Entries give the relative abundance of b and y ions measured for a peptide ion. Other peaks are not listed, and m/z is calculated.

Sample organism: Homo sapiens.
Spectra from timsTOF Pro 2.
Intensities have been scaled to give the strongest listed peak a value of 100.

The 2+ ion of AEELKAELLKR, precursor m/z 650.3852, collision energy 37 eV
1) 330.1296 46 b3
2) 443.2137 51 b4
3) 642.3457 73 b6
4) 658.4246 45 y5
5) 729.4617 100 y6
6) 857.5567 53 y7
7) 884.4724 56 b8
8) 997.5565 16 b9
9) 1099.6833 21 y9

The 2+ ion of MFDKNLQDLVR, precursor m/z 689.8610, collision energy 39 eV
1) 274.1874 16 y2
2) 279.1162 50 b2
3) 387.2714 52 y3
4) 394.1431 87 b3
5) 502.2984 32 y4
6) 522.2381 34 b4
7) 630.3569 95 y5
8) 636.2810 31 b5
9) 743.4410 87 y6
10) 749.3651 26 b6
11) 857.4839 65 y7
12) 985.5789 100 y8
13) 992.4506 65 b8
14) 1100.6058 15 y9
15) 1105.5347 38 b9
16) 1247.6743 40 y10

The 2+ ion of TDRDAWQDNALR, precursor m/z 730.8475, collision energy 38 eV
1) 473.2831 61 y4
2) 488.2100 100 b4
3) 559.2471 49 b5
4) 588.3100 75 y5
5) 973.4850 45 y8
6) 988.4119 41 b8
7) 1088.5120 60 y9
8) 1102.4548 39 b9
9) 1286.5760 27 b11

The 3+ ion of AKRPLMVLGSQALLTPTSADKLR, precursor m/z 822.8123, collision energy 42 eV
1) 416.2980 67 y3
2) 444.2509 72 y8(2+)
3) 494.7747 71 y9(2+)
4) 527.3155 37 b10(2+)
5) 591.3448 100 b11(2+)
6) 602.3621 53 y5
7) 607.8588 88 y11(2+)
8) 626.8633 55 b12(2+)
9) 683.4054 59 b13(2+)
10) 689.3940 36 y6
11) 697.4178 21 b6
12) 707.4066 54 y13(2+)
13) 739.9474 77 b14(2+)
14) 790.4418 48 y7
15) 790.4713 66 b15(2+)
16) 796.4862 23 b7
17) 887.4945 59 y8
18) 889.5215 48 b17(2+)
19) 966.5917 53 b9
20) 988.5422 47 y9
21) 1101.6262 58 y10
22) 1252.7195 36 b12
23) 1285.7474 34 y12
24) 1365.8035 29 b13
25) 1478.8876 28 b14

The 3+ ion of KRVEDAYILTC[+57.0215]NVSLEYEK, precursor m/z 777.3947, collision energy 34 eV
1) 276.1554 7 y2
2) 431.7245 5 b7(2+)
3) 439.2187 49 y3
4) 488.2665 52 b8(2+)
5) 513.3143 14 b4
6) 544.8086 36 b9(2+)
7) 568.2613 7 y4
8) 571.2634 40 y9(2+)
9) 595.3324 100 b10(2+)
10) 621.7872 28 y10(2+)
11) 628.3413 34 b5
12) 675.3477 35 b11(2+)
13) 678.3292 41 y11(2+)
14) 681.3454 43 y5
15) 732.3692 34 b12(2+)
16) 734.8712 38 y12(2+)
17) 768.3774 26 y6
18) 781.9034 62 b13(2+)
19) 862.4418 22 b7
20) 867.4458 11 y7
21) 881.9614 49 b15(2+)
22) 975.5258 21 b8
23) 981.4888 68 y8
24) 1028.0144 5 b17(2+)
25) 1088.6099 36 b9
26) 1092.5358 30 b18(2+)
27) 1141.5194 32 y9
28) 1242.5671 5 y10
29) 1355.6511 11 y11

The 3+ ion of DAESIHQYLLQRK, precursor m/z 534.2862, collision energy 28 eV
1) 316.1139 34 b3
2) 431.2725 30 y3
3) 516.2300 13 b5
4) 529.2511 33 b9(2+)
5) 543.3143 100 y8(2+)
6) 544.3566 28 y4
7) 599.8564 50 y9(2+)
8) 643.3724 54 y10(2+)
9) 657.4406 12 y5
10) 707.8937 85 y11(2+)
11) 743.4122 26 y12(2+)
12) 781.3475 9 b7
13) 820.5040 14 y6
14) 944.4108 37 b8
15) 948.5625 19 y7
16) 1057.4949 18 b9
17) 1085.6215 23 y8
18) 1198.7054 8 y9

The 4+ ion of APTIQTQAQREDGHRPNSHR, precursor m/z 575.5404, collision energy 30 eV
1) 383.2289 47 b4
2) 480.7472 88 y8(2+)
3) 511.2875 43 b5
4) 538.2606 100 y9(2+)
5) 548.2989 10 b10(2+)
6) 610.3056 56 y5
7) 994.4883 68 b18(2+)

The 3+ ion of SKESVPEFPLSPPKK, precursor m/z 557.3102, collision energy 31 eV
1) 275.2078 32 y2
2) 278.6763 27 y5(2+)
3) 314.6687 23 b6(2+)
4) 345.1768 21 b3
5) 372.2605 19 y3
6) 379.1900 27 b7(2+)
7) 383.7447 32 y7(2+)
8) 432.2089 23 b4
9) 452.7242 26 b8(2+)
10) 457.2789 18 y8(2+)
11) 469.3133 40 y4
12) 531.2773 32 b5
13) 556.3453 56 y5
14) 557.7926 34 b10(2+)
15) 570.3266 26 y10(2+)
16) 619.8608 25 y11(2+)
17) 628.3301 20 b6
18) 669.4294 36 y6
19) 757.3727 73 b7
20) 766.4822 100 y7
21) 904.4411 46 b8
22) 913.5505 20 y8
23) 1001.4938 11 b9
24) 1042.5931 17 y9
25) 1139.6459 11 y10

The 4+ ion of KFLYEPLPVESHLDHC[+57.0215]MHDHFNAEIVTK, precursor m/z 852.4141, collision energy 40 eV
1) 460.3130 49 y4
2) 587.2986 100 y10(2+)
3) 681.3607 60 b5
4) 721.3483 72 y12(2+)
5) 891.4975 22 b7
6) 921.5040 51 y8
7) 927.4065 94 y15(2+)
8) 1052.4780 85 y17(2+)
9) 1095.9940 80 y18(2+)
10) 1258.5759 79 y21(2+)